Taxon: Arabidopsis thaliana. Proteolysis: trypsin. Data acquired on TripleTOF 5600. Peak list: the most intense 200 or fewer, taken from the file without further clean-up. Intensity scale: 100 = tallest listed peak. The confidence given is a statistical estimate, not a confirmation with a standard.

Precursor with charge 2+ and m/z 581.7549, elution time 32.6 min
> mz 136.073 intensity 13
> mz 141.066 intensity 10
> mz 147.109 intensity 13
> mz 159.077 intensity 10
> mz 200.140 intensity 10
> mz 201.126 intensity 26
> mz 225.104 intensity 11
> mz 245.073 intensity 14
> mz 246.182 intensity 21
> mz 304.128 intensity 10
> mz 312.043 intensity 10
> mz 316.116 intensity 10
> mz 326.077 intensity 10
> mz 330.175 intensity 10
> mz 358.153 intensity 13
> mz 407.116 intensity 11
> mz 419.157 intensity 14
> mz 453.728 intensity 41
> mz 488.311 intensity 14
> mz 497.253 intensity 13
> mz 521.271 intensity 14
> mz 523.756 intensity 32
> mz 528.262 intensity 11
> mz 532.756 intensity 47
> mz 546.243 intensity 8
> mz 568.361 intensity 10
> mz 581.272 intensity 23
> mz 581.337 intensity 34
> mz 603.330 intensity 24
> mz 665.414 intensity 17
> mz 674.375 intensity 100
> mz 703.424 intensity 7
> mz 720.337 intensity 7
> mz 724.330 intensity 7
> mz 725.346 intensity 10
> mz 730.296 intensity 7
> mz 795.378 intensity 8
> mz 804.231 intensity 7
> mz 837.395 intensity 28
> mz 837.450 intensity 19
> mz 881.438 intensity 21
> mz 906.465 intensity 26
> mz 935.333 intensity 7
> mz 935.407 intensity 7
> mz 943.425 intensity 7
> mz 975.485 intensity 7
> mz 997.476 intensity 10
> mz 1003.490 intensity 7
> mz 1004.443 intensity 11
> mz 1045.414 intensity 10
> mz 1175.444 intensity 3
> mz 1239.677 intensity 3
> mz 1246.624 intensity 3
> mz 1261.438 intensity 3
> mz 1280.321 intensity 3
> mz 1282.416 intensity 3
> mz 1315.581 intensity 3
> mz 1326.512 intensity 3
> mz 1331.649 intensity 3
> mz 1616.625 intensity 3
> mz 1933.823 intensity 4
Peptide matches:
1) ASS(+79.97)YADELVK (secure)
Mods: phosphorylation on S3; Molecular formula: C47H76N11O21P; Precursor error: -0.2 ppm; Matched intensity: 45%; Bond coverage: 8 of 9; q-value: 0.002; Observed mass: 1161.495 Da; Peptide ends: one end was not made by the enzyme
Peak annotations: 136.073 = Y immonium, 141.066 = b2-H2O, 159.077 = b2, 246.182 = y2, 316.116 = ADE internal, 326.077 = b3, 453.728 = y8-H3PO4++, 488.311 = y4, 497.253 = y9-H3PO4++, 532.756 = precursor-H3PO4++, 546.243 = y9++, 603.330 = y5, 674.375 = y6, 804.231 = b7, 837.450 = y7, 906.465 = y8-H3PO4, 1004.443 = y8